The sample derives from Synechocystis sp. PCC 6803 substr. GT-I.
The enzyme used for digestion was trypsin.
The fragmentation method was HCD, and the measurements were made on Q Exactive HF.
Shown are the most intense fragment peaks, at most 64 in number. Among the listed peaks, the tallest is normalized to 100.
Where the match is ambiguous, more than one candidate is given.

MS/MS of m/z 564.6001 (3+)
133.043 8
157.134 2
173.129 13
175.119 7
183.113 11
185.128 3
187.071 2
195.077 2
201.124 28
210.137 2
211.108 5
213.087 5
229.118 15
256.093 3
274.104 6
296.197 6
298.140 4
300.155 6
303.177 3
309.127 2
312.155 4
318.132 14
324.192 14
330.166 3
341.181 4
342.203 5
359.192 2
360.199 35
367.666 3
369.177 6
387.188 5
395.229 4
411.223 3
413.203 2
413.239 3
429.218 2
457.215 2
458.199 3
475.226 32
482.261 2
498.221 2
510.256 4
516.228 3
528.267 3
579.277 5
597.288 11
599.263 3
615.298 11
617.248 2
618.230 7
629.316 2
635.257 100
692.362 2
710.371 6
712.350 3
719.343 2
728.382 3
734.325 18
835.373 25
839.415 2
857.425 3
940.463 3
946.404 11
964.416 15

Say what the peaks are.
y1 +R	175.12
y2 +Q	303.18
y3 +G	360.20
y4 +N[+0.9840]	475.23
y5 +C[+57.0215]	635.26
y5²⁺	318.13
y6 +V	734.33
y6²⁺	367.67
y7 +T	835.37
y8 +E	964.42
b2 +EV	229.12
b3 +I	342.20
b4 +A	413.24
b5 +D	528.27
b6 +S	615.30
b7 +I	728.38
b8 +E	857.43
y4-H2O	457.22
y4-NH3	458.20
y5-NH3	618.23
y8-H2O	946.40
b2-H2O	211.11
b3-H2O	324.19
b4-H2O	395.23
b5-H2O	510.26
b6-H2O	597.29
b7-H2O	710.37
b8-H2O	839.42
b9-H2O	940.46
a2	201.12
int IA-CO	157.13
int IA	185.13
int AD	187.07
int ADS-H2O	256.09
int ADS	274.10
int IAD	300.16
int SIE-H2O	312.16
int SIE	330.17
int IADS	387.19
immonium C(cam)	133.04

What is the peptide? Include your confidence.
EVIADSIETVC[+57.0215]N[+0.9840]GQR
Reliability: 0.99

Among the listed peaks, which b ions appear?
b2, b3, b4, b5, b6, b7 and b8.